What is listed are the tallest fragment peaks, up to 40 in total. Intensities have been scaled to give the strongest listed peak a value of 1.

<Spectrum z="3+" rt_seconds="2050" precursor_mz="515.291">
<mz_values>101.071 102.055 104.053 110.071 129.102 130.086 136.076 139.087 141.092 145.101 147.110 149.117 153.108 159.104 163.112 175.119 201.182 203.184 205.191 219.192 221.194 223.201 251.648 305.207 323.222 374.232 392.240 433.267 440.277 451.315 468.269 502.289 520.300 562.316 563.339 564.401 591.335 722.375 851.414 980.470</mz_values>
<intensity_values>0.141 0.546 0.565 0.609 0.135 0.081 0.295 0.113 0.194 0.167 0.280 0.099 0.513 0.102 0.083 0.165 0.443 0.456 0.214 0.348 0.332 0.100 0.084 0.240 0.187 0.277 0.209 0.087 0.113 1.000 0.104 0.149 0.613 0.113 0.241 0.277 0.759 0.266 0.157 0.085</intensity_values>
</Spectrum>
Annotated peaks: 451.32: y1, 591.34: b3, 520.30: b2, 104.05: immonium M, 102.06: immonium E, 564.40: y2, 722.38: b4, 563.34: a3, 392.24: b1, 851.41: b5, 502.29: b2-H2O, 101.07: immonium Q, 980.47: b6
Sequence: [iTRAQ8plex]-SQAMEELK[iTRAQ8plex]
Match confidence: 99%
PTMs: an iTRAQ 8-plex tag on the N-terminus and an iTRAQ 8-plex tag on K8
Formula: C52[13C]14H114N16[15N]2O21S
Bond coverage: 7 of 7
Observed mass: 1542.851 Da
Order not shown by the fragments: none

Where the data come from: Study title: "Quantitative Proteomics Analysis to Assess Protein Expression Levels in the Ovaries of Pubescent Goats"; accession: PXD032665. Organism(s): Capra hircus. The sample: strain: Anhui white goat; material: ovary; itraq mix: prepubertal and pubertal ovaries. Protein cleavage by trypsin. Acquisition instrument: Q Exactive HF.